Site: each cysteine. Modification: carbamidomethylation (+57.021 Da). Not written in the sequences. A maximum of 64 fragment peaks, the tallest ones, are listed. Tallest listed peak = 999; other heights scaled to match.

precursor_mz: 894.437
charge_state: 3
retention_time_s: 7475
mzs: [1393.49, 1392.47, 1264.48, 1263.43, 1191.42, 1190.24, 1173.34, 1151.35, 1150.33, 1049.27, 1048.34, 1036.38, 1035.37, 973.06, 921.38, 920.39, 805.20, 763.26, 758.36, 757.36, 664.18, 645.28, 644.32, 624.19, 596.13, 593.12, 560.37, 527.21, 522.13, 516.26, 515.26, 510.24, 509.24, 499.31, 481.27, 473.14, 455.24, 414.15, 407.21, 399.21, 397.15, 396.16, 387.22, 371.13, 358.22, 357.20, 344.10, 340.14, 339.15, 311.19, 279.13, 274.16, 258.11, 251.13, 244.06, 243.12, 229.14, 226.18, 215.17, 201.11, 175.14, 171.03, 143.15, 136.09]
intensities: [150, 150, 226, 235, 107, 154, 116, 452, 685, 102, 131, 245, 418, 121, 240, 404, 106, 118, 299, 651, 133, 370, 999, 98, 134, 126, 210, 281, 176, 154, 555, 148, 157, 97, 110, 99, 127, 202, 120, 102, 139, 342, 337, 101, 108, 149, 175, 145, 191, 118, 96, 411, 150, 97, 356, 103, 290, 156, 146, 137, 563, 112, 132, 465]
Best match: ENLGIDYQDAAVELDDYIEQIVR
Confidence: 99%
Elemental formula: C117H181N29O43
Calculated mass: 2680.2868 Da
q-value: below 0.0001
Observed mass: 2680.289 Da
Order not fixed by the main ion series: E1-N2, D6-Y7, Q8-D9, A11-L14
Peak assignments:
* 644.32 = y(5)
* 1150.33 = y(9)
* 757.36 = y(6)
* 175.14 = y(1)
* 515.26 = y(4)
* 136.09 = Imm-Y
* 1151.35 = y(9) M+1
* 1035.37 = y(8)
* 274.16 = y(2)
* 920.39 = y(7)
* 244.06 = b(2)
* 396.16 = b(4)-H2O
* 387.22 = y(3)
* 758.36 = y(6) M+1
* 527.21 = b(5)
* 1036.38 = y(8) M+1
* 921.38 = y(7) M+1
* 560.37 = b(10)++
* 414.15 = b(4)
* 339.15 = b(3)-H2O
* 509.24 = b(5)-H2O
* 516.26 = y(4) M+1
* 258.11 = y(4)++
* 357.20 = b(3)
* 1048.34 = b(9)
* 805.20 = b(7)
* 1049.27 = b(9) M+1
* 624.19 = b(6)-H2O

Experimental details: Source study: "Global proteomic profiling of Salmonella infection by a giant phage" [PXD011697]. The sample comes from Salmonella phage SPN3US. Sample conditions: material: cells; medium: M9CA medium with glucose. The protease used was trypsin. Measured on Orbitrap Fusion Lumos. Expect fragment mass errors of up to 0.5 m/z.